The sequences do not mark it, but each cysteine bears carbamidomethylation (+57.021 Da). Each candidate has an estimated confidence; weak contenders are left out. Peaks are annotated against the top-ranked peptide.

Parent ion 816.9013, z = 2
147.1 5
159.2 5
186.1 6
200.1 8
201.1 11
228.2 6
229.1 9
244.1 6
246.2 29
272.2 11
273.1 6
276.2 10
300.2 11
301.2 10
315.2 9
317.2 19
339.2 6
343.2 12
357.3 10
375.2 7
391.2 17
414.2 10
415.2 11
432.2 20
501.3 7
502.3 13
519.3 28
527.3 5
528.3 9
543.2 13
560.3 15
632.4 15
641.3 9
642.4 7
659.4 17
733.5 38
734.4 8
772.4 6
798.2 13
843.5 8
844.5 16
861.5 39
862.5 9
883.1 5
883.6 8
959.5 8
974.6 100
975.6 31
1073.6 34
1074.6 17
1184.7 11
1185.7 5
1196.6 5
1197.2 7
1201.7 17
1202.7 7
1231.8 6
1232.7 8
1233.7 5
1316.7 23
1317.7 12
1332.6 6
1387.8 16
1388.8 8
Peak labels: y1 +K 147.1, y2 +E 276.2, y3 +D 391.2, y4 +Q 519.3, y5 +I 632.4, y6 +T 733.5, y7 +Q 861.5, y8 +L 974.6, y9 +V 1073.6, y10 +Q 1201.7, y11 +D 1316.7, y12 +A 1387.8, b2 +MN 246.2, b3 +A 317.2, b4 +D 432.2, b5 +Q 560.3, b6 +V 659.4, b7 +L 772.4, y4-H2O 501.3, y4-NH3 502.3, y7-H2O 843.5, y7-NH3 844.5, y10-NH3 1184.7, b2-H2O 228.2, b2-NH3 229.1, b3-NH3 300.2, b4-H2O 414.2, b4-NH3 415.2, b5-NH3 543.2, b6-H2O 641.3, b8-NH3 883.6, y6 isotope 734.4, y7 isotope 862.5, y8 isotope 975.6, y9 isotope 1074.6, y10-NH3 isotope 1185.7, y10 isotope 1202.7, y11 isotope 1317.7, y12 isotope 1388.8
Match: MNADQVLQTIQDEK (almost certain)
Modified residues: none
Formula: C67H113N19O26S
Mass error: +3.4 ppm
Explained intensity: 78%
Bond coverage: 12 of 13
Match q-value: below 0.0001
Species: Nitrosopumilus maritimus
Order not shown by the fragments: M1-N2

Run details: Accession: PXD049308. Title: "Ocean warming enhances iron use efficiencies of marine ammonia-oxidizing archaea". The sample is from Nitrosopumilus maritimus SCM1. Digestion: trypsin. Source instrument: Orbitrap Fusion. MS2 resolution: low (0.5 m/z tolerance).